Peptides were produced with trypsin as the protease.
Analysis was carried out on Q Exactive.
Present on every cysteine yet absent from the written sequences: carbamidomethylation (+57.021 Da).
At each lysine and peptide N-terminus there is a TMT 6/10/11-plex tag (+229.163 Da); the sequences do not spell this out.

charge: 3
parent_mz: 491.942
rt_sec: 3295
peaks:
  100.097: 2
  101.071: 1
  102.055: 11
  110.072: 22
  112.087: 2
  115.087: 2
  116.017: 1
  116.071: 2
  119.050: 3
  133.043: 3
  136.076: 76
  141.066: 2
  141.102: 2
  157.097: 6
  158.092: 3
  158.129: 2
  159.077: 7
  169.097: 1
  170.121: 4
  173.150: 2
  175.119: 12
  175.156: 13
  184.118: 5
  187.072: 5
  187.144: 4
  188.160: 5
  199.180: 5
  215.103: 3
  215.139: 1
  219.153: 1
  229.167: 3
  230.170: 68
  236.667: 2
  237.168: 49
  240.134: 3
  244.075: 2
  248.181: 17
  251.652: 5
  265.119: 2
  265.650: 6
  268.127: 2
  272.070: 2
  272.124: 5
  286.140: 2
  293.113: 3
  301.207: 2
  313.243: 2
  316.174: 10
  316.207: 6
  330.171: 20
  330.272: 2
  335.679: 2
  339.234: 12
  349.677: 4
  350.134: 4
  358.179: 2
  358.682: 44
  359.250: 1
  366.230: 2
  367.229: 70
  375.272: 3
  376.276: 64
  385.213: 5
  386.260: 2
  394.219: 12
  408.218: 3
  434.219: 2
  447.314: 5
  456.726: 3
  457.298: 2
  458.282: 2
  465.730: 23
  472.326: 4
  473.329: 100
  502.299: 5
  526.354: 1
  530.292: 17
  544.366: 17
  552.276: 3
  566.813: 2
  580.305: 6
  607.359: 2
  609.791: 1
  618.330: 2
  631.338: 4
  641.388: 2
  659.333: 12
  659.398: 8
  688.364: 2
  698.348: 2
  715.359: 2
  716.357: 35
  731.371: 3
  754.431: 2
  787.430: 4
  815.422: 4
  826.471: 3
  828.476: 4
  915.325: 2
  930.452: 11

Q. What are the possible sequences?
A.
* HYEGVDAPK	secure

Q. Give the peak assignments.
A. 102.06 [imm E]; 110.07 [imm H]; 136.08 [imm Y]; 141.10 [internal-AP-CO]; 157.10 [internal-GV]; 159.08 [internal-EG-CO]; 169.10 [internal-AP]; 184.12 [b1 2+]; 187.07 [internal-EG]; 215.10 [internal-VD]; 230.17 [tag ion]; 237.17 [y2 2+]; 265.12 [internal-YE-CO]; 265.65 [b2 2+]; 268.13 [internal-EGV-H2O]; 272.12 [internal-GVD]; 286.14 [internal-EGV]; 293.11 [internal-YE]; 330.17 [b3 2+]; 339.23 [a1]; 349.68 [b4-H2O 2+]; 350.13 [internal-YEG]; 358.68 [b4 2+]; 359.25 [y1-NH3]; 367.23 [b1]; 376.28 [y1]; 408.22 [b5 2+]; 456.73 [b6-H2O 2+]; 465.73 [b6 2+]; 473.33 [y2]; 502.30 [a2]; 526.35 [y3-H2O]; 530.29 [b2]; 544.37 [y3]; 631.34 [a3]; 641.39 [y4-H2O]; 659.33 [b3]; 659.40 [y4]; 688.36 [a4]; 698.35 [b4-H2O]; 716.36 [b4]; 787.43 [a5]; 815.42 [b5]; 930.45 [b6]

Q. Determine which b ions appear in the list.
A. b1, b2, b3, b4, b5 and b6.

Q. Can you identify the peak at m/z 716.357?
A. m/z 716.357 is labelled b4, which refers to the first 4 residues (HYEG), charge 1+.

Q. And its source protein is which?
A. Haptoglobin (HP, Q2TBU0), residues 307 to 315.